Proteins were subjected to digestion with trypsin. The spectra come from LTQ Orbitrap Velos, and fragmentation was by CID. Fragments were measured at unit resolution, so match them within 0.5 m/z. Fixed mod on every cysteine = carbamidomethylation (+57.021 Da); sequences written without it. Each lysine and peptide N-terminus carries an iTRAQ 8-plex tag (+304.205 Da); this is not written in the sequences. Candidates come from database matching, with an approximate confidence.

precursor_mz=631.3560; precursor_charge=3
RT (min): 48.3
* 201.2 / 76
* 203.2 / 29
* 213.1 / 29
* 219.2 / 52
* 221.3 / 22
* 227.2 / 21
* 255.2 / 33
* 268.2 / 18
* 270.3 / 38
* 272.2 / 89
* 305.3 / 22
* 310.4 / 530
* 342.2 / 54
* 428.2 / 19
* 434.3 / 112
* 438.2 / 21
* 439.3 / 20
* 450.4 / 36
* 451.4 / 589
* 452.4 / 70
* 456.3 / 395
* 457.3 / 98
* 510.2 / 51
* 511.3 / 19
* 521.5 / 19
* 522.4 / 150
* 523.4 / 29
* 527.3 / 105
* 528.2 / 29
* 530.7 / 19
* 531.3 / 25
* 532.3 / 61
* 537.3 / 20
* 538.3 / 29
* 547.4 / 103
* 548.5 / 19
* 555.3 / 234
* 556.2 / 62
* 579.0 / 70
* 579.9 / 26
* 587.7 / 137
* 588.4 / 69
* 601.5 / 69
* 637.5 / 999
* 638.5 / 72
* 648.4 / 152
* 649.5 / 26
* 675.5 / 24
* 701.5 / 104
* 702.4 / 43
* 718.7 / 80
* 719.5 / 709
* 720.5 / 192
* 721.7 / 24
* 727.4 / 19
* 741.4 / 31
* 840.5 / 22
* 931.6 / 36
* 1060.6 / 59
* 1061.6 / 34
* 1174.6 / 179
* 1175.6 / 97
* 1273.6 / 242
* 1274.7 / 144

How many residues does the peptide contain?
12 residues in total.

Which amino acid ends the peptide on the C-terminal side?
Lysine, i.e. K.

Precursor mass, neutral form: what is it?
1891.046 Da, where the mass equals 3 times (m/z − 1.00728).

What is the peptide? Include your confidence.
ELTAPDENVPAK
Match confidence: 99%
Other possibilities: none

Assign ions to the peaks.
637.5 (b_9++) | 719.5 (b_4) | 451.4 (y_1) | 310.4 (y_3++) | 1273.6 (b_9) | 720.5 (b_4 isotope) | 1174.6 (b_8) | 648.4 (b_3) | 522.4 (y_2) | 1274.7 (b_9 isotope) | 587.7 (y_8++ or b_8++) | 434.3 (b_1) | 701.5 (b_4-H2O or y_4-NH3) | 547.4 (b_2) | 1175.6 (b_8 isotope) | 718.7 (y_4) | 452.4 (y_1 isotope) | 601.5 (y_3-H2O) | 1060.6 (b_7) | 931.6 (b_6) | 1061.6 (b_7 isotope) | 523.4 (y_2 isotope) | 649.5 (b_3 isotope) | 548.5 (b_2 isotope)

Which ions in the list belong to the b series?
b1, b2, b3, b4, b6, b7, b8 and b9.

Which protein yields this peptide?
DNA topoisomerase 1 (Top1, Q9WUL0, Rattus norvegicus), residues 606 to 617.